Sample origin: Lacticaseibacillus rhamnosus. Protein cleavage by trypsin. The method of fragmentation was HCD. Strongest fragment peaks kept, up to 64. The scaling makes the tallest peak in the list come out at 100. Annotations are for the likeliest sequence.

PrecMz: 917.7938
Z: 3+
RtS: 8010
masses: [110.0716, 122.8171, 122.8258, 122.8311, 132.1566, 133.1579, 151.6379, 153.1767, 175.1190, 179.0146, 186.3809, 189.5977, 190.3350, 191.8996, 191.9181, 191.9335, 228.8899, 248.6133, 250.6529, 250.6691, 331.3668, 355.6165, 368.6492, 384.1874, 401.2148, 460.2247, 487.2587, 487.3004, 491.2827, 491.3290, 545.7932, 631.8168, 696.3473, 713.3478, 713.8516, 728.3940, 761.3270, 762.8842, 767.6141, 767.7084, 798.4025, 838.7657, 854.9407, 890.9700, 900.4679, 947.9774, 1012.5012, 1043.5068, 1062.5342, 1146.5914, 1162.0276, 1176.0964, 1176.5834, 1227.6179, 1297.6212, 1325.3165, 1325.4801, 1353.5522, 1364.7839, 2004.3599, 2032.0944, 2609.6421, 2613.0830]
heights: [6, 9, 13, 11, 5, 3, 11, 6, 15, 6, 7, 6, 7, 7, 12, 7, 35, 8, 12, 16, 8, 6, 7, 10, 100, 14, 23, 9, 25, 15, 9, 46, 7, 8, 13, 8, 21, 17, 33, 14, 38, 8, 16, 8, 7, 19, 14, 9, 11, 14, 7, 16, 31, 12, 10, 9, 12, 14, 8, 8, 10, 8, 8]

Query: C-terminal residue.
R, that is, arginine.

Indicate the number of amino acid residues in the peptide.
The peptide is 21 residues long.

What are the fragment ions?
175.12	y1
384.19	y3-NH3
401.21	y3
460.22	b2
545.79	b6^2
631.82	b8^2
713.35	b9^2
713.85	b9^2+i
728.39	y6
762.88	b10^2
798.40	b11^2
854.94	b12^2
947.98	b14^2
1012.50	b15^2
1043.51	y9
1146.59	y19^2
1176.10	b18^2
1227.62	y11

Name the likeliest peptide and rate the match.
[TMT6plex]-DDGK[TMT6plex]SEGDYVALADEVIDPER
Certainty: very high, 99%
Competing matches: none found

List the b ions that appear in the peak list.
b2, b6, b8, b9, b10, b11, b12, b14, b15 and b18.